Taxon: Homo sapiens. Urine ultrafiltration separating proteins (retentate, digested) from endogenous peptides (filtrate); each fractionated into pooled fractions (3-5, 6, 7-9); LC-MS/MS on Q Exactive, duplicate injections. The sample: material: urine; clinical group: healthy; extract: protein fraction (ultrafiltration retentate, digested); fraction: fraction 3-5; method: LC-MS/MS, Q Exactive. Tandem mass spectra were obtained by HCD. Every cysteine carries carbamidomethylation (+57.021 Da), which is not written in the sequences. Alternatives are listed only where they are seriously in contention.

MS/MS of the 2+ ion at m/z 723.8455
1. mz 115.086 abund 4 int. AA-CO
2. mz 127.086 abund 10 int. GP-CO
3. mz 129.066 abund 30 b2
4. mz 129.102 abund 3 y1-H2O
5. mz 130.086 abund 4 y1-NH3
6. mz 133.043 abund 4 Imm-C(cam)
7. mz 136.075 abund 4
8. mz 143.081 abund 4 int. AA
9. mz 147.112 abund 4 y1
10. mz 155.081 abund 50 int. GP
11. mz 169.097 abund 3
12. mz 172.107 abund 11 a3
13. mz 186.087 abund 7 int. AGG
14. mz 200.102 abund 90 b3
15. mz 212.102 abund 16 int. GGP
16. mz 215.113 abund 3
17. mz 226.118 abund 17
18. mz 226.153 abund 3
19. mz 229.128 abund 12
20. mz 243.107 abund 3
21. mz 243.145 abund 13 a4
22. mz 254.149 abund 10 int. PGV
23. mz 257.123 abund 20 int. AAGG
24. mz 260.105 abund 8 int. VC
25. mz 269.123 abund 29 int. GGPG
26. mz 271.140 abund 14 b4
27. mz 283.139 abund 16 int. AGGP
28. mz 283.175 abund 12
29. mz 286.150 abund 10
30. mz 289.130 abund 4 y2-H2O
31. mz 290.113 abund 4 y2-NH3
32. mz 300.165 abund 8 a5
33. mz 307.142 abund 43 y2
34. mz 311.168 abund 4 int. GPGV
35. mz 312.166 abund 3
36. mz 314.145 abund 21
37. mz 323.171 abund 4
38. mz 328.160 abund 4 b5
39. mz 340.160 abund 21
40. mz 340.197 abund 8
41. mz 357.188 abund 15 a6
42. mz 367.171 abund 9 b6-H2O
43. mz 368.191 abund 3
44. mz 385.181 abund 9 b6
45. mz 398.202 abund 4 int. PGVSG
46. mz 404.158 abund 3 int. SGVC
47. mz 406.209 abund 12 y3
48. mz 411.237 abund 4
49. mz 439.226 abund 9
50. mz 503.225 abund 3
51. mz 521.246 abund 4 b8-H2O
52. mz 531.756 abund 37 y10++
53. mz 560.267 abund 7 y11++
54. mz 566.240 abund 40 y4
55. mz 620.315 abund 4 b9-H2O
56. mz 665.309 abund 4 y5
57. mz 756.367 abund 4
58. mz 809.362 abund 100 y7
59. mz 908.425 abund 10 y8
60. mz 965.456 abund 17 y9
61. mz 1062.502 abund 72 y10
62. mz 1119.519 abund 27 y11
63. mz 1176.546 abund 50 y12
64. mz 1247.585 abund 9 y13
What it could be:
1. GAAAGGPGVSGVCVCK - 0.99
Mods: only the fixed ones | Mass error: +0.6 ppm | Bonds covered: 13 of 15 | Protein's organism: Homo sapiens | Neutral mass: 1445.676 Da